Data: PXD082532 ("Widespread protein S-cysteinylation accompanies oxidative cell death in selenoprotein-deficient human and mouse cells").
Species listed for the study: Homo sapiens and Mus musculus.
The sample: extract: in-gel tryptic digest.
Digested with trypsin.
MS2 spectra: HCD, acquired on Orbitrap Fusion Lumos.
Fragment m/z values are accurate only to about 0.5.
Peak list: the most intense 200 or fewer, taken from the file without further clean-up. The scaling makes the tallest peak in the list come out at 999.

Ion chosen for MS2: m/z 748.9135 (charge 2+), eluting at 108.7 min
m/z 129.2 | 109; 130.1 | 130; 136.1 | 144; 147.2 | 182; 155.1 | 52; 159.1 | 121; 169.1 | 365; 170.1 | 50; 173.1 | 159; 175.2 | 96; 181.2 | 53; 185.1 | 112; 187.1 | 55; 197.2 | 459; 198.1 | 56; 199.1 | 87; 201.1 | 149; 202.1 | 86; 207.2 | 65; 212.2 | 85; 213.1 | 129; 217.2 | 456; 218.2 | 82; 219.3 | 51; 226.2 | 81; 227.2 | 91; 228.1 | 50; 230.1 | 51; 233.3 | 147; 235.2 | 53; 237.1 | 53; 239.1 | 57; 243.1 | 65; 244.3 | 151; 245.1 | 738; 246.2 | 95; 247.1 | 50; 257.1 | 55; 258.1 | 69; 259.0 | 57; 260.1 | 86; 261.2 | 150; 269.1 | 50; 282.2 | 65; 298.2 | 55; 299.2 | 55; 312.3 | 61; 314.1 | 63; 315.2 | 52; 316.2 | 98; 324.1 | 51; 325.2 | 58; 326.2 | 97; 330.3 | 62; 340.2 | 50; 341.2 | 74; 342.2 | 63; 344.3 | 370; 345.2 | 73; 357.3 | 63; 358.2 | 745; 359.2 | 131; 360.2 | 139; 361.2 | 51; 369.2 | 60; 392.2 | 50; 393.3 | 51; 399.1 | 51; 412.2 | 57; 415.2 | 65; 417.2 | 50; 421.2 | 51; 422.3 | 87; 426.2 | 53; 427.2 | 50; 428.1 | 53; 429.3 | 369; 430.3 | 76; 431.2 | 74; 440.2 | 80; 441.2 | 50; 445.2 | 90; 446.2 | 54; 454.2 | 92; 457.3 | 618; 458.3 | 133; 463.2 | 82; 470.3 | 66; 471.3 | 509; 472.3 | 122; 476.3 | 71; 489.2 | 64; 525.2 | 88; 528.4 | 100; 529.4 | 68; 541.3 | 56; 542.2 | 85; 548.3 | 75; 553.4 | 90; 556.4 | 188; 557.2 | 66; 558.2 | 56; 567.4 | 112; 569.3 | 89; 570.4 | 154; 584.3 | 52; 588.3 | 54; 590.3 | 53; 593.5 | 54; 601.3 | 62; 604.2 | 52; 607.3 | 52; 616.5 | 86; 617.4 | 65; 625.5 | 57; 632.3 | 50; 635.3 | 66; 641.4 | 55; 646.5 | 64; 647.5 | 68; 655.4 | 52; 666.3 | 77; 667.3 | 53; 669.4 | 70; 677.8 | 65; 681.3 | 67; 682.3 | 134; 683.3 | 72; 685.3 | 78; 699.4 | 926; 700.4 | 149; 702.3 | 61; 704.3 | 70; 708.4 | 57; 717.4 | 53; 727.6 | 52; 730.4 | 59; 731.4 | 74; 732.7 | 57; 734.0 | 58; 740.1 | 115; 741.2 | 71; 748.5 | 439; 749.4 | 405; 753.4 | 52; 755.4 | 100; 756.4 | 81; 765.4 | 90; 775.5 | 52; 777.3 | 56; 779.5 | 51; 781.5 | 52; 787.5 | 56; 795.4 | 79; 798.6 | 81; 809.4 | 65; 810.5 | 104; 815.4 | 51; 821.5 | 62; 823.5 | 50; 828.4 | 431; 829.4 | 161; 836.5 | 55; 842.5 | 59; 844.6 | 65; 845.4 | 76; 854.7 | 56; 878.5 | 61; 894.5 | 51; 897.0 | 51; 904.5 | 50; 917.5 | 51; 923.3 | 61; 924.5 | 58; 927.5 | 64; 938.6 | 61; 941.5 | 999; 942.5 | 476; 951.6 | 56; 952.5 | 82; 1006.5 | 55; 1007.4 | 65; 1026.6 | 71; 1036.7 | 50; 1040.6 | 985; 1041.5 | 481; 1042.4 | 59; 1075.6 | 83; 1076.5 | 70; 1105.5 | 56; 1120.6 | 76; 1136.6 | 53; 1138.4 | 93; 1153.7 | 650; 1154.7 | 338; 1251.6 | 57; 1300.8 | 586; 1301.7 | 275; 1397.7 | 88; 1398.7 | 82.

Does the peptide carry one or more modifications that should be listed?
Yes, as follows: N-ethylmaleimide on C8.

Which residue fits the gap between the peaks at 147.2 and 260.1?
Difference 112.9, in line with leucine or isoleucine (L/I) (residue mass 113.1).

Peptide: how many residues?
Length: 12 residues.

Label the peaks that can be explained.
129.2 y1-H2O, 130.1 y1-NH3, 147.2 y1, 169.1 a2, 197.2 b2, 260.1 y2, 316.2 a3, 326.2 b3-H2O, 344.3 b3, 429.3 a4, 457.3 b4, 458.3 b4 M+1, 471.3 y4, 472.3 y4 M+1, 528.4 a5, 556.4 b5, 669.4 b6, 682.3 y5-NH3, 683.3 y5-NH3 M+1, 699.4 y5, 700.4 y5 M+1, 740.1 precursor-H2O++, 798.6 b7, 828.4 y6, 829.4 y6 M+1, 941.5 y7, 942.5 y7 M+1, 1026.6 b8, 1040.6 y8, 1041.5 y8 M+1, 1153.7 y9, 1154.7 y9 M+1, 1300.8 y10, 1301.7 y10 M+1, 1397.7 y11, 1398.7 y11 M+1

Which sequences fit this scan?
VPFLVLEC[Nethylmaleimide]PNLK
Confidence in the match: probable